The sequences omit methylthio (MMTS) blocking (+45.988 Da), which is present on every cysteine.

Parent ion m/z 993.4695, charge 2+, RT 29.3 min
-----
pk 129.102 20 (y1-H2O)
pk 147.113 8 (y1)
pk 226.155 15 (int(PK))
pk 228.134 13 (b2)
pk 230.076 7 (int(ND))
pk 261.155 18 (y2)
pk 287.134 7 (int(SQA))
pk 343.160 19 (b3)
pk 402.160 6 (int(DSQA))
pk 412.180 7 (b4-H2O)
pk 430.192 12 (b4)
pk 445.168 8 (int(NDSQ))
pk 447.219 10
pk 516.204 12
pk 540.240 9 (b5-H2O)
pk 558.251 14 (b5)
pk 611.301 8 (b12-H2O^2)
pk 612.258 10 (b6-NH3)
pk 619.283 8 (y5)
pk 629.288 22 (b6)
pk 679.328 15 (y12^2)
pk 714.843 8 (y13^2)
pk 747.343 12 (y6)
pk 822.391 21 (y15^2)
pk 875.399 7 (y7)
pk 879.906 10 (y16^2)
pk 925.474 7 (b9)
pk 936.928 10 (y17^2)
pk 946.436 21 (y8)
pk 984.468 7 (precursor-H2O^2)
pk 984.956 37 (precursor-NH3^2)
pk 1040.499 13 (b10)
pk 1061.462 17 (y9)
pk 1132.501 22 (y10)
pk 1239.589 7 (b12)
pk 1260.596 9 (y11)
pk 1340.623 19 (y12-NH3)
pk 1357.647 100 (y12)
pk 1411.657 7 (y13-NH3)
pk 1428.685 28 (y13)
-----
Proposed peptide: LNDSQAPKADAQQNN[-17.0265]FNK (prob. 35%) / LNDSQAPKADAQQN[-17.0265]NFNK (prob. 35%)
Measured neutral mass: 1984.924 Da

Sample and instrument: Digestion enzyme: trypsin. The peptide ions were fragmented by HCD.